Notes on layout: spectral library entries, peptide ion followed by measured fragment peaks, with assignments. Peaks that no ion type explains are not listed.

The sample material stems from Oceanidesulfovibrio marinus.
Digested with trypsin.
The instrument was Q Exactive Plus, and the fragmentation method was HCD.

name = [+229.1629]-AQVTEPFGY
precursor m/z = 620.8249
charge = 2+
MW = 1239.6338
         M/Z       height   assignment
     102.055            9        Imm-E
     120.081           44        Imm-F
     136.076           35        Imm-Y
     182.081           41           y1
     230.170           44    whole tag
     239.102           33           y2
     301.207            9           b1
     302.150           21 internal PFG
     386.170           10           y3
     429.265           23           b2
     483.223           25           y4
     500.339            6           a3
     528.334           29           b3
     611.371           13       b4-H2O
     629.381           28           b4
     730.430           20           a5
     740.413           13       b5-H2O
     758.425          100           b5
     974.549            6           a7
    1002.550            7           b7
END
How sure: 0.99